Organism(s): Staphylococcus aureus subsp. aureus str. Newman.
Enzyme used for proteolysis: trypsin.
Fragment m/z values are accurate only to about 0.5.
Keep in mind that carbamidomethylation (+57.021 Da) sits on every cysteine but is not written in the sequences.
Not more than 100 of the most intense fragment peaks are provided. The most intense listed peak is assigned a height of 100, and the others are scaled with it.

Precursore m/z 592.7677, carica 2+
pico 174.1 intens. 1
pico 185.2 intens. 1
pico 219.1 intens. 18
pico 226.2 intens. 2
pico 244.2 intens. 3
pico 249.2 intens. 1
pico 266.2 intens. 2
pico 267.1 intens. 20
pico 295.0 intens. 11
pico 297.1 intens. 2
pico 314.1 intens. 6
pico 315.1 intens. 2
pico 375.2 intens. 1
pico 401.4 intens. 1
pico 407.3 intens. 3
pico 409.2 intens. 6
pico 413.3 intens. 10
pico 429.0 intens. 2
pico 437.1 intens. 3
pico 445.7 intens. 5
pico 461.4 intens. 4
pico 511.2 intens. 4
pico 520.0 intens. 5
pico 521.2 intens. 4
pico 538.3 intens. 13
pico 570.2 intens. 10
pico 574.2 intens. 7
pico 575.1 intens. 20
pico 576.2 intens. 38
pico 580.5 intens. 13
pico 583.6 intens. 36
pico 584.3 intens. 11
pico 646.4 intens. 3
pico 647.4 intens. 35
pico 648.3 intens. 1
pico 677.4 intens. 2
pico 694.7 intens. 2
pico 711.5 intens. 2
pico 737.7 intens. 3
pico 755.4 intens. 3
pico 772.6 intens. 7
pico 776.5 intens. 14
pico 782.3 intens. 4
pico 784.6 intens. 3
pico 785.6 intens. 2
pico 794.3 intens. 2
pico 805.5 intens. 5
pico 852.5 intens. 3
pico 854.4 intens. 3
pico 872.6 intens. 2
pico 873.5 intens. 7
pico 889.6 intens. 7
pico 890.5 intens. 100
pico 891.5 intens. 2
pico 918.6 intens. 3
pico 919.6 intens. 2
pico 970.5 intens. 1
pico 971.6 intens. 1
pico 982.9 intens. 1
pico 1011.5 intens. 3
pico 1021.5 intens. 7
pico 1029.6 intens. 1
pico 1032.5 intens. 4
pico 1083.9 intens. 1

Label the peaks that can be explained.
185.2 (y_1), 267.1 (a_2), 295.0 (b_2), 314.1 (y_2), 409.2 (b_3), 413.3 (y_3), 511.2 (y_8^2), 538.3 (b_4), 576.2 (y_4), 583.6 (precursor-H2O^2), 647.4 (y_5), 648.3 (y_5 13C), 755.4 (b_6-NH3), 776.5 (y_6), 854.4 (b_7-NH3), 872.6 (y_7-H2O), 873.5 (y_7-NH3), 890.5 (y_7), 891.5 (y_7 13C), 1021.5 (y_8)

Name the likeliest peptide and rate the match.
YMNEAYVER[Label:13C(6)15N(4)]
P(correct): 99%

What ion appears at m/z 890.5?
The annotation at m/z 890.5 is y_7, which stands for the last 7 residues (NEAYVER), charge 1+.

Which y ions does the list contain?
y1, y2, y3, y4, y5, y6, y7 and y8.